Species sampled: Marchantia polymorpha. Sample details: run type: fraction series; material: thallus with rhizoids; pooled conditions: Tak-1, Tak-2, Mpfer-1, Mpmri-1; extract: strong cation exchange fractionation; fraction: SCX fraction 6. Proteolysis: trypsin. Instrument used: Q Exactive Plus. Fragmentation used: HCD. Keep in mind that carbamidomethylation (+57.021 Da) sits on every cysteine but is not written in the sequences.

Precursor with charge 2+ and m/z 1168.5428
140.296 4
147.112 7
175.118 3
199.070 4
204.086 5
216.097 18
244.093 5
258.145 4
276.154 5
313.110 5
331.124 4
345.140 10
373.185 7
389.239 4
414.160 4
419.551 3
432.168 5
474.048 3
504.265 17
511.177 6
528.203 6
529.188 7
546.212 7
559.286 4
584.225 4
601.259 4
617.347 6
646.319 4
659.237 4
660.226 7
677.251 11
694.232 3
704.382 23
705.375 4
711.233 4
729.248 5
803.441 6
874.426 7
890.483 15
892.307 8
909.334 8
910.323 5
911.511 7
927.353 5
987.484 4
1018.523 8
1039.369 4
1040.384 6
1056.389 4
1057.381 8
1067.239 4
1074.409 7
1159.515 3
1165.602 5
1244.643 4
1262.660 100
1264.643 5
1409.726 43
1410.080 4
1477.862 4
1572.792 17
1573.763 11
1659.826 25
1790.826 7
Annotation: 147.112 y(1) +K; 276.154 y(2) +E; 389.239 y(3) +I; 504.265 y(4) +D; 617.347 y(5) +L; 704.382 y(6) +S; 803.441 y(7) +V; 890.483 y(8) +S; 1018.523 y(9) +Q; 1165.602 y(10) +F; 1262.660 y(11) +P; 1409.726 y(12) +F; 705.375 y(12) 2+; 1572.792 y(13) +Y; 1659.826 y(14) +S; 216.097 b(2) +TN; 345.140 b(3) +E; 432.168 b(4) +S; 546.212 b(5) +N; 677.251 b(6) +M; 927.353 b(8) +SY; 1074.409 b(9) +F; 258.145 y(2)-H2O; 1244.643 y(11)-H2O; 987.484 y(17)-H2O 2+; 199.070 b(2)-NH3; 414.160 b(4)-H2O; 528.203 b(5)-H2O; 529.188 b(5)-NH3; 659.237 b(6)-H2O; 660.226 b(6)-NH3; 909.334 b(8)-H2O; 910.323 b(8)-NH3; 1056.389 b(9)-H2O; 1057.381 b(9)-NH3; 1159.515 prec-H2O 2+; 244.093 NE internal; 331.124 NES internal; 373.185 PFQ internal; 559.286 PFQSV internal; 646.319 PFQSVS internal
Assignment: TNESNMSYFPFQSVSLDIEK (confidence 99%)
Mods: none
Elemental formula: C103H154N24O36S
Monoisotopic mass: 2335.0678 Da
Mass error: +1.4 ppm
Bonds covered: 18 of 19
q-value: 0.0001
Taxon: Marchantia polymorpha
Measured neutral mass: 2335.071 Da